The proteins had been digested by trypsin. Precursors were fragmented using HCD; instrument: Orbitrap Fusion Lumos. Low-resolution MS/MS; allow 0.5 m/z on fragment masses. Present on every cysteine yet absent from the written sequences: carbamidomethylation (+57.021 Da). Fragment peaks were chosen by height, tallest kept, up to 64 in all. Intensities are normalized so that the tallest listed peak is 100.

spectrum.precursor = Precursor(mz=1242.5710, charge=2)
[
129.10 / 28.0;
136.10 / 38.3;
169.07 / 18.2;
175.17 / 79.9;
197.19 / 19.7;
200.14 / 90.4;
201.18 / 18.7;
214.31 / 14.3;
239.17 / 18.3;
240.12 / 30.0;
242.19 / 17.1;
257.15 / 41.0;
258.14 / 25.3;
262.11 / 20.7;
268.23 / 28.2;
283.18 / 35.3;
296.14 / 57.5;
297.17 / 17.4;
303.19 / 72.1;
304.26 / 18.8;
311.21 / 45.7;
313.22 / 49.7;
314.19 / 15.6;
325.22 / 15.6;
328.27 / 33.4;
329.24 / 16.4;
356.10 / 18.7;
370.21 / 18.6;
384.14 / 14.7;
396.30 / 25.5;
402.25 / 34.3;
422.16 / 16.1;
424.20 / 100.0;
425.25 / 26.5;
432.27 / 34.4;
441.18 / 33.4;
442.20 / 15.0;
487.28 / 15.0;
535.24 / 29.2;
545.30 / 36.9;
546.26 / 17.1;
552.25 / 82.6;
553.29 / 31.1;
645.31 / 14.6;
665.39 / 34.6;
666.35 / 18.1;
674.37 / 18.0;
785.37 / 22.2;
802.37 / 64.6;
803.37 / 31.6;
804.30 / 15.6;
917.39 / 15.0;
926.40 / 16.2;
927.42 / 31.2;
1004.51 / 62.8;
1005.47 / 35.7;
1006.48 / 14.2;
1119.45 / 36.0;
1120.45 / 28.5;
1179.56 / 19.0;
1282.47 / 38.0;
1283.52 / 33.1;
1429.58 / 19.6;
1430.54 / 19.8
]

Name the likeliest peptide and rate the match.
[Gln->pyro-Glu]-QLAQQLNM[Oxidation]EFYDSDQEIEKR - 99%

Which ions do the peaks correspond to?
imm Y (136.10), y1 (175.17), a2 (197.19), a3 (268.23), b3 (296.14), y2 (303.19), a4 (396.30), b4 (424.20), b4 M+1 (425.25), y3 (432.27), b5-NH3 (535.24), y4 (545.30), y4 M+1 (546.26), b5 (552.25), b5 M+1 (553.29), b6 (665.39), b6 M+1 (666.35), y5 (674.37), y6-NH3 (785.37), y6 (802.37), y6 M+1 (803.37), y7 (917.39), b8 (926.40), y8 (1004.51), y8 M+1 (1005.47), y9 (1119.45), y9 M+1 (1120.45), y10 (1282.47), y10 M+1 (1283.52), y11 (1429.58), y11 M+1 (1430.54)

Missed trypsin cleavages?
1, on the C-terminal side of K19.

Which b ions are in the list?
b3, b4, b5, b6 and b8.

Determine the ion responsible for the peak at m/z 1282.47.
Ion: y10. m/z: 1282.47. Corresponds to the last 10 residues (YDSDQEIEKR), charge 1+.